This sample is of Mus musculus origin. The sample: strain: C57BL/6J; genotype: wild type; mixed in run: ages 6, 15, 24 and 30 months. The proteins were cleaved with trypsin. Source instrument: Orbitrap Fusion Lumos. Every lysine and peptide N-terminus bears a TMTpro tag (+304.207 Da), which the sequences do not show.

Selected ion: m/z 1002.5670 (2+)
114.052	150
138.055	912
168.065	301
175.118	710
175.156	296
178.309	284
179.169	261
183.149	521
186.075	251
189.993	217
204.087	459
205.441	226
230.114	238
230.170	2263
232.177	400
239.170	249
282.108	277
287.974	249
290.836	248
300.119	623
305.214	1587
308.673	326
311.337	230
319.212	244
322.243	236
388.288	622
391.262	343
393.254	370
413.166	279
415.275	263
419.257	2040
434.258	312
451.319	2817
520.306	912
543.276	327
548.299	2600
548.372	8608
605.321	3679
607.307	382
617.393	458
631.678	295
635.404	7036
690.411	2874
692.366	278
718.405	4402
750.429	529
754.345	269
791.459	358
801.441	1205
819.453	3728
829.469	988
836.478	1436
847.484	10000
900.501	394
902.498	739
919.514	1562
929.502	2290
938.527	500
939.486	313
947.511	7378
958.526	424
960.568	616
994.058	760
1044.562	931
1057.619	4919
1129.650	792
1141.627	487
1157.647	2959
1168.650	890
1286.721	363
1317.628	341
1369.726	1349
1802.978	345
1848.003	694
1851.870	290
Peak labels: y5 847.484; y2 548.372; b6 947.511; y3 635.404; y7 1057.619; b4 718.405; b5 819.453; b3 605.321; b8 1157.647; a4 690.411; y1 451.319; b2 548.299; b6-H2O 929.502; b1 419.257; cleaved tag 305.214; a6 919.514; b10 1369.726; b5-H2O 801.441; y5-H2O 829.469; b7 1044.562; a2 520.306; y8-NH3 1168.650; a8 1129.650; parent-NH3++ 994.058; internal-PDS 300.119; y6 960.568; y4 750.429; y3-H2O 617.393; internal-PLPDSP 607.307; y9 1286.721; a5 791.459; a1 391.262; internal-PDS-H2O 282.108; internal-TQ 230.114
First choice: NEGITQPLPDSPK (confidence 0.99)
Modifications: only the fixed ones
Molecular formula: C76[13C]14H148N18[15N]4O28
Monoisotopic mass: 2003.1185 Da
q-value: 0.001
Taxon: Mus musculus
Observed mass: 2003.119 Da